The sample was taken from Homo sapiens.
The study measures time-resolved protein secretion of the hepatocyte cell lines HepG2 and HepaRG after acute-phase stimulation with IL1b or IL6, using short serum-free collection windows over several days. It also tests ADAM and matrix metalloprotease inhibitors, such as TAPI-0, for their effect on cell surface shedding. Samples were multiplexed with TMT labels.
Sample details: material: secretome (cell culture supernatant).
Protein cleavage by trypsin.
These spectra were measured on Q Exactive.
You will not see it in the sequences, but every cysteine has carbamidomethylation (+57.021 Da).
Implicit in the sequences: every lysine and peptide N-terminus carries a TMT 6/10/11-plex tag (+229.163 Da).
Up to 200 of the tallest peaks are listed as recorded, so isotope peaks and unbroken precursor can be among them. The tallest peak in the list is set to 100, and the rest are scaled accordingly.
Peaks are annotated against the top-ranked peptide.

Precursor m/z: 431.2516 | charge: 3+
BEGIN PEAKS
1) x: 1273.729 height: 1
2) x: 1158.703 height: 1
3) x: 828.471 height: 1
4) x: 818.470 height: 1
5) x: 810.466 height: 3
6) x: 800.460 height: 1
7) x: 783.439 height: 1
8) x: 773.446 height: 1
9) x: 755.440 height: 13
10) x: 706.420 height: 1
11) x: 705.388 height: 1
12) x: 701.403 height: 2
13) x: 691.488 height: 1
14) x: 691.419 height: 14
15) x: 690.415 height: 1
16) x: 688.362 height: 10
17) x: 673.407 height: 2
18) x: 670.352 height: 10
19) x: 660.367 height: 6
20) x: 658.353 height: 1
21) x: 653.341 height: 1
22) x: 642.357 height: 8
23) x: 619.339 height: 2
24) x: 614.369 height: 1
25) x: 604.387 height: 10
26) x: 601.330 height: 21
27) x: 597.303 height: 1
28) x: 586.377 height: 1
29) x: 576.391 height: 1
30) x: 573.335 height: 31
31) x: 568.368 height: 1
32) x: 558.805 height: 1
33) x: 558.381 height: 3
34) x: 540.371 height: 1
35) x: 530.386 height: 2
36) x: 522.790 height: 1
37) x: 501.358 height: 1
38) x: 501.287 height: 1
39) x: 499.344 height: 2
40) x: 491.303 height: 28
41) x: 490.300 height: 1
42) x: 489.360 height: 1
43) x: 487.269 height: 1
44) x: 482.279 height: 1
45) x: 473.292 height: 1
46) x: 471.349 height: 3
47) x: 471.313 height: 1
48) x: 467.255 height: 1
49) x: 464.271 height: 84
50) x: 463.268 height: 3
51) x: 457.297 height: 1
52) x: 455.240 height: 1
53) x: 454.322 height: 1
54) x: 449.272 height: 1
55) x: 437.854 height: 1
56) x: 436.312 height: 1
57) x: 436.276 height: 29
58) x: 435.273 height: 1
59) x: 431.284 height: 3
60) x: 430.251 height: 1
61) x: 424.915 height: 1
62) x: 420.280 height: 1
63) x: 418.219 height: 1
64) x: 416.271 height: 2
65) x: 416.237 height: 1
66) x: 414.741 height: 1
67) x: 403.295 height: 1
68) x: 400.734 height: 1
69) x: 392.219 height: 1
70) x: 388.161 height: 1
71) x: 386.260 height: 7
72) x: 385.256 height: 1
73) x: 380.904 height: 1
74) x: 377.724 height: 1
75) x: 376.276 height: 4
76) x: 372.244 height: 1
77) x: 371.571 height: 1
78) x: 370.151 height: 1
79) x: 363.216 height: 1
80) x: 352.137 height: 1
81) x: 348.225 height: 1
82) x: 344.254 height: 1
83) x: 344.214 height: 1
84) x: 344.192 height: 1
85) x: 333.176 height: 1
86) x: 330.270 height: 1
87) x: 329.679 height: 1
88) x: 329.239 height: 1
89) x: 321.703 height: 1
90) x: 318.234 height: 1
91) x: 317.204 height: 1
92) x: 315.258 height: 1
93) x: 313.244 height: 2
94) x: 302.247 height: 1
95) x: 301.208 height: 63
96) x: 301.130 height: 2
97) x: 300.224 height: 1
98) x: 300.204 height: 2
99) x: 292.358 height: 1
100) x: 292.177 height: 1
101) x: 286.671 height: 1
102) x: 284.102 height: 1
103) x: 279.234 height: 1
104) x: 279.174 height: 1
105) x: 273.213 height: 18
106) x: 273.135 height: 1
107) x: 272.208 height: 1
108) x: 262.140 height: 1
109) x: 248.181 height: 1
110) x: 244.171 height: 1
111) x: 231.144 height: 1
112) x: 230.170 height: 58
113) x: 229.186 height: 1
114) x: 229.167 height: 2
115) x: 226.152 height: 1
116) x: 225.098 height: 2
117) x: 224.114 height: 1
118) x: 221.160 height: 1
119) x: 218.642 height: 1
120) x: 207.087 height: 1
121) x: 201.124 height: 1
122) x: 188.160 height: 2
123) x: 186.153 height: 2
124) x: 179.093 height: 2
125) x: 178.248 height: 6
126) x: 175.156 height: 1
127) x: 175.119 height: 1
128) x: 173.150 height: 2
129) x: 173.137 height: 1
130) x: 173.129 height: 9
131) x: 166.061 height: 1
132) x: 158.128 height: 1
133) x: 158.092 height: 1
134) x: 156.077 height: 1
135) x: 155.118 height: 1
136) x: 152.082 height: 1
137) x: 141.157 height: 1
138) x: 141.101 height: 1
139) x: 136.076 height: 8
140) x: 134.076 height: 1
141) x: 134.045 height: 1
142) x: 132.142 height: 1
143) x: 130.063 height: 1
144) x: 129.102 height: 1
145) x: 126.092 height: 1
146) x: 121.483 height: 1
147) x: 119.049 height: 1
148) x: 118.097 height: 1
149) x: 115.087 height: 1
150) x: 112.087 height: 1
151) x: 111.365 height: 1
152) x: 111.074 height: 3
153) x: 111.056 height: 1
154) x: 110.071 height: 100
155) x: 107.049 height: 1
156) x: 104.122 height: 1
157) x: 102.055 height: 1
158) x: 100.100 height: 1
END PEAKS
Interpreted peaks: 110.071: immonium H | 111.074: immonium H+i | 134.045: y1 | 136.076: immonium Y | 173.129: int. SL-CO | 201.124: int. SL | 207.087: int. HS-H2O | 225.098: int. HS | 230.170: cleaved tag | 231.144: y4^3 | 273.135: int. YH-CO | 273.213: a1 | 301.130: int. YH | 301.208: b1 | 370.151: int. YHS-H2O | 388.161: int. YHS | 392.219: b5-H2O^2 | 414.741: y5^2 | 436.276: a2 | 464.271: b2 | 471.349: int. LK | 473.292: y2-H2O | 487.269: y6-H2O^2 | 491.303: y2 | 540.371: int. SLK-H2O | 558.381: int. SLK | 573.335: a3 | 586.377: y3-H2O | 601.330: b3 | 604.387: y3 | 660.367: a4 | 670.352: b4-H2O | 673.407: y4-H2O | 688.362: b4 | 691.419: y4 | 783.439: b5-H2O | 810.466: y5-H2O | 828.471: y5 | 1158.703: b6
Likeliest peptide: AYHSLKD, 99%
Modifications: only the fixed ones | Formula: C53[13C]8H96N12[15N]2O16 | Calculated monoisotopic mass: 1290.7338 Da | Precursor mass error: -0.6 ppm | Share of listed intensity explained: 81% | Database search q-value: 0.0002 | Protein's organism: Homo sapiens | Observed mass: 1290.733 Da | Order taken from the database: none